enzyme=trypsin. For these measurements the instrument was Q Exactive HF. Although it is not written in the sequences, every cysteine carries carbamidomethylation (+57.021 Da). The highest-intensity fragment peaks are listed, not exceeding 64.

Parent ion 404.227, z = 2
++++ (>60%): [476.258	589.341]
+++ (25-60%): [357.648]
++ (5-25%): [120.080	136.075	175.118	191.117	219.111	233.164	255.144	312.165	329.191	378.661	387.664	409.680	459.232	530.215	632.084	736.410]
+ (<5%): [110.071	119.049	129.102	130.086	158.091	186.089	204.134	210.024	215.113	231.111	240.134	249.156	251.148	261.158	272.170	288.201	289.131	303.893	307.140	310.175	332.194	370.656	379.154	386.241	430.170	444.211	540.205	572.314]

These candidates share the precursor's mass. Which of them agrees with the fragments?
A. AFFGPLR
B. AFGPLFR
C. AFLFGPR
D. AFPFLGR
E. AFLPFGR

AFLFGPR, candidate C.

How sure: 99%
Annotated peaks:
* 120.08 = Imm-F
* 158.09 = y1-NH3
* 175.12 = y1
* 191.12 = a2
* 219.11 = b2
* 233.16 = int(FL-CO)
* 255.14 = y2-NH3
* 261.16 = int(FL)
* 272.17 = y2
* 312.17 = y3-NH3
* 329.19 = y3
* 332.19 = b3
* 459.23 = y4-NH3
* 476.26 = y4
* 572.31 = y5-NH3
* 589.34 = y5
* 736.41 = y6